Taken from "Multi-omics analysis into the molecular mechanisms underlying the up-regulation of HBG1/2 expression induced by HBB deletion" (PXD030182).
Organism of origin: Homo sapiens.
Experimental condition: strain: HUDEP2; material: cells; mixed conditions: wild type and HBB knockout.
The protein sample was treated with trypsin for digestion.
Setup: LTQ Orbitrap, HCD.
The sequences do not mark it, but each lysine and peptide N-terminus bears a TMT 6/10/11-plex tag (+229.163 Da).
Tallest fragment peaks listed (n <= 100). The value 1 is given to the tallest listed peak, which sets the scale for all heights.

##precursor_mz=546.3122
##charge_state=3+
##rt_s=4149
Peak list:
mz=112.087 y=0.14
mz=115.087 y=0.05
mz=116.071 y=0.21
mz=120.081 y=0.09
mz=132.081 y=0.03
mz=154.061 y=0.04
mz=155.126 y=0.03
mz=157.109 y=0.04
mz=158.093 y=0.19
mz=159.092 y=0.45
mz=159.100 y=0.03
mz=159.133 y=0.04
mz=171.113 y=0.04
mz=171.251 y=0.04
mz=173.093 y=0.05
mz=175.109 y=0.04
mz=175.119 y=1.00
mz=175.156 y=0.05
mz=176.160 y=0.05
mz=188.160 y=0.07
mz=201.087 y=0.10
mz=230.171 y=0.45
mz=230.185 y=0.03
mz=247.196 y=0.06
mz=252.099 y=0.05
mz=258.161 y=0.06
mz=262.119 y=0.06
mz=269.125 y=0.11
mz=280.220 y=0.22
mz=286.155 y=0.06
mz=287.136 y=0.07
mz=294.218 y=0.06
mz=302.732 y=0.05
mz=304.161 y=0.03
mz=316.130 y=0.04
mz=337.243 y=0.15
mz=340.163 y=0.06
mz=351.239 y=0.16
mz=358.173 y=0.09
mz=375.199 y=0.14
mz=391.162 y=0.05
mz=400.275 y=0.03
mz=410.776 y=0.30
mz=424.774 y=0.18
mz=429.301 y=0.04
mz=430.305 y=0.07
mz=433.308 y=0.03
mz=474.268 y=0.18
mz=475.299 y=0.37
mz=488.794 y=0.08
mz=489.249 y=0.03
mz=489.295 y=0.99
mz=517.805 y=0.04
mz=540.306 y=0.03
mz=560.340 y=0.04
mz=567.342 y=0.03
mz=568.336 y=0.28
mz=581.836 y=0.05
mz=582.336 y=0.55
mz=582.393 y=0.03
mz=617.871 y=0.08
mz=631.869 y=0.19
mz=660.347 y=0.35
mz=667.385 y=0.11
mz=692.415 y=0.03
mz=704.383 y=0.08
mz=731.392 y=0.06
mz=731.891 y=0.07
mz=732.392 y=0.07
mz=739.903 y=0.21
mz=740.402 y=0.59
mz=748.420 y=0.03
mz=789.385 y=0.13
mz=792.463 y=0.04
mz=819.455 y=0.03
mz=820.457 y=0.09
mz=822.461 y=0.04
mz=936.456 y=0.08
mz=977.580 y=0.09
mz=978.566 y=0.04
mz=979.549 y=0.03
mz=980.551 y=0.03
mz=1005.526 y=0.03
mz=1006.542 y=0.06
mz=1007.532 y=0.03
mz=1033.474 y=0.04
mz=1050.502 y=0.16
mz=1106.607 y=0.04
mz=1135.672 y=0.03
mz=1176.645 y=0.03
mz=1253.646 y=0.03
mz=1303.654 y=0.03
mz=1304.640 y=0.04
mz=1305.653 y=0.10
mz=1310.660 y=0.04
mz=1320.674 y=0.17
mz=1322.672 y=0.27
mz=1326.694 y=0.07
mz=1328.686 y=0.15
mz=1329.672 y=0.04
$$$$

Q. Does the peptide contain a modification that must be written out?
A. No.

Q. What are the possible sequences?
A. KNFEWVAER
P(correct): 99%

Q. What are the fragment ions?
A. 175.12 is y1; 489.30 is b4(2+); 582.34 is b5(2+); 159.09 is Imm-W; 230.17 is tag ion; 660.35 is y5; 158.09 is y1-17; 631.87 is b6(2+); 424.77 is b3(2+); 474.27 is y4; 351.24 is b2(2+); 1050.50 is y8; 112.09 is Imm-R-17; 375.20 is y3; 789.39 is y6; 667.39 is b7(2+); 201.09 is int AE; 977.58 is b4; 120.08 is Imm-F; 358.17 is y3-17; 936.46 is y7; 287.14 is y2-17; 294.22 is b1(2+); 258.16 is int WV-28; 286.16 is int WV; 262.12 is int NF; 173.09 is int AE-28; 391.16 is int NFE; 1033.47 is y8-17; 316.13 is int EW; 171.11 is int VA; 157.11 is y1-18; 540.31 is p-18(3+); 304.16 is y2

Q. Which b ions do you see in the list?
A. b1, b2, b3, b4, b5, b6 and b7.

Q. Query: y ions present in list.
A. y1, y2, y3, y4, y5, y6, y7 and y8.